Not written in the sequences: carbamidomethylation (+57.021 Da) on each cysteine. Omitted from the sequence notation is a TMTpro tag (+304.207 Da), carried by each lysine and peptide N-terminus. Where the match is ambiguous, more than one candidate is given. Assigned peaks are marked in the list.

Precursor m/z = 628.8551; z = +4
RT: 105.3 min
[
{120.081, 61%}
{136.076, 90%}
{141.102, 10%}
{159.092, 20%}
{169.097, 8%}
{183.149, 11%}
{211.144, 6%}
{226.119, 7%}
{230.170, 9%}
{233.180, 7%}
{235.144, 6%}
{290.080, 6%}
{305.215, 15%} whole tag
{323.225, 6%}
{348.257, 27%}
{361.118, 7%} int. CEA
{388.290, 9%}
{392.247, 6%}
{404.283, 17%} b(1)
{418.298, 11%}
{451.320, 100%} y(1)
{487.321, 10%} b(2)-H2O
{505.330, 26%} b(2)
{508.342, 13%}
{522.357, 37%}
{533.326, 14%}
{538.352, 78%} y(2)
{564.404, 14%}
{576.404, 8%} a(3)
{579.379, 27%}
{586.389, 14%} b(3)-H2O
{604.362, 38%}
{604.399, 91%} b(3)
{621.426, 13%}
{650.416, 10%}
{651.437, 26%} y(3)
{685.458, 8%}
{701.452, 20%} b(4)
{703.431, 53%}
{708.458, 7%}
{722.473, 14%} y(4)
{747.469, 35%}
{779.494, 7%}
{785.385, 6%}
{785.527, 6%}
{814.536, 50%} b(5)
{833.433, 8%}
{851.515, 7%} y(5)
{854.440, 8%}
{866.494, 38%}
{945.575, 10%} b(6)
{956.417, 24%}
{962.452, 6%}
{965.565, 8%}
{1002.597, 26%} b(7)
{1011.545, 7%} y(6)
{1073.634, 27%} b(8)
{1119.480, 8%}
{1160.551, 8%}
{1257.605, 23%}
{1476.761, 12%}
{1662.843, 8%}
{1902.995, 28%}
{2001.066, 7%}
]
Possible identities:
1) VTVPLMGAISDLCEALSK (0.99)
Mods: only the fixed ones | Calculated monoisotopic mass: 2511.3938 Da | Error: -1.0 ppm | Matched intensity: 42% | Backbone bonds with an ion: 14 of 17 | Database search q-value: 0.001 | Source protein: Ubiquitin carboxyl-terminal hydrolase 4 (Usp4, B2GUZ1) | Order taken from the database: I9-L12

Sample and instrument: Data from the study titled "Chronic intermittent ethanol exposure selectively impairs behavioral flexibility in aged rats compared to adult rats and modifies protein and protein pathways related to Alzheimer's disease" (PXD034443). Source species: Rattus norvegicus. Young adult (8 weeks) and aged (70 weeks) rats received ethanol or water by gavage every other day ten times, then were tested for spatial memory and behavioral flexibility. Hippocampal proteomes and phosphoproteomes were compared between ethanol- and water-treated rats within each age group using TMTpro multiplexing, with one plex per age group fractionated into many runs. Sample details: material: hippocampus; time: aged (70 weeks old at start); tmt mix: ethanol gavage and water gavage rats; fraction: 18. Protein cleavage by trypsin. The instrument was Q Exactive HF.